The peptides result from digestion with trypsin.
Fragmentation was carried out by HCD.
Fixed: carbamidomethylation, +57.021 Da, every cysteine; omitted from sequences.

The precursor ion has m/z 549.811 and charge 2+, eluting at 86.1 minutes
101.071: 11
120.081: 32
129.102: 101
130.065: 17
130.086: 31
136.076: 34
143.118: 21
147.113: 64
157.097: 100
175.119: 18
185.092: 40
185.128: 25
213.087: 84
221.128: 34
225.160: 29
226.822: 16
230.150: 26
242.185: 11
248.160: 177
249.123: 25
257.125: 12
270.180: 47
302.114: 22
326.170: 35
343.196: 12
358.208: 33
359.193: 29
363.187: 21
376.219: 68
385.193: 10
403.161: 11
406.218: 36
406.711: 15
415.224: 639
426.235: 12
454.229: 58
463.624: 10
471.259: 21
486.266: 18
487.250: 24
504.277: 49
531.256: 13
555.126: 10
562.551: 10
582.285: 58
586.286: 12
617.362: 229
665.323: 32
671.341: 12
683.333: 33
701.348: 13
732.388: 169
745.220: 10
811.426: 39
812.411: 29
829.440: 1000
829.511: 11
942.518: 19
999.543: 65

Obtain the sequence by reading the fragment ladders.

The precursor, m/z 549.811 with charge state 2+, has neutral mass 1097.607 Da.

y ladder as read from the C-terminus, with water plus a proton (19.018) as the base:
y1 147.113: +128.095 = K
y2 248.160: +101.047 = T
y3 376.219: +128.059 = Q
y4 504.277: +128.058 = Q
y5 617.362: +113.085 = L/I
y6 732.388: +115.026 = D
y7 829.440: +97.052 = P
y8 942.518: +113.078 = L/I
y9 999.543: +57.025 = G
Interval from the last y ion to the full peptide (MH+): 99.07 = V

Reading the b ions from the N-terminus, with a proton (1.007) as the start:
b? 157.097: +156.090 = perhaps R, or G + V (order unknown)
b? 270.180: +113.083 = L/I

Match = VGIPDLQQTK, mass (calc.) = 1097.608 Da. Caveat: nothing in these steps tells L from I.

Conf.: 0.99
Ions assigned: 147.113 y1, 248.160 y2, 376.219 y3, 504.277 y4, 617.362 y5, 732.388 y6, 829.440 y7, 415.224 y7^2+, 942.518 y8, 999.543 y9, 157.097 b2, 270.180 b3, 130.086 y1-17, 230.150 y2-18, 358.208 y3-18, 359.193 y3-17, 486.266 y4-18, 487.250 y4-17, 811.426 y7-18, 812.411 y7-17, 406.218 y7-18^2+, 406.711 y7-17^2+, 129.102 a2, 242.185 a3, 185.092 int(PD-28), 213.087 int(PD), 257.125 int(QQ), 326.170 int(IPD), 454.229 int(PDLQ), 471.259 int(LQQT), 582.285 int(PDLQQ), 683.333 int(PDLQQT), 101.071 imm Q